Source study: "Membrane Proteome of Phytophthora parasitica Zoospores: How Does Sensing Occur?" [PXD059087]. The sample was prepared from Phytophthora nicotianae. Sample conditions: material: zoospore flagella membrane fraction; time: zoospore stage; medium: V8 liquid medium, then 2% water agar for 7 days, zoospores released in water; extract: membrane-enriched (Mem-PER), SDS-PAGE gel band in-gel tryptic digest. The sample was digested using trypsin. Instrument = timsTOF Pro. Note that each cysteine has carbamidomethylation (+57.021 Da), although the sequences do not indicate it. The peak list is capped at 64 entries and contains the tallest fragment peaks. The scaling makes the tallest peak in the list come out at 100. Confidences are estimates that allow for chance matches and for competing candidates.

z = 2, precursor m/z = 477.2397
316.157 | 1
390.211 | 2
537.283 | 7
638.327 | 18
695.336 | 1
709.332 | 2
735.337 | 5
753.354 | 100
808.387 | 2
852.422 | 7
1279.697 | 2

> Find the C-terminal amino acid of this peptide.
Arginine, R.

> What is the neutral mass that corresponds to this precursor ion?
952.465 Da, calculated as (m/z − 1.00728) × 2.

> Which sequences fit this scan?
  TVDTFNTR, probability 99%

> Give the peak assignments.
390.211 = y3, 537.283 = y4, 638.327 = y5, 735.337 = y6-H2O, 753.354 = y6, 852.422 = y7

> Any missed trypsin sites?
No missed sites.

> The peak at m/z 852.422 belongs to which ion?
For m/z 852.422, the assignment is y7: the last 7 residues (VDTFNTR), charge 1+.

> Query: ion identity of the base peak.
Ion: y6. m/z: 753.354. Corresponds to the last 6 residues (DTFNTR), charge 1+.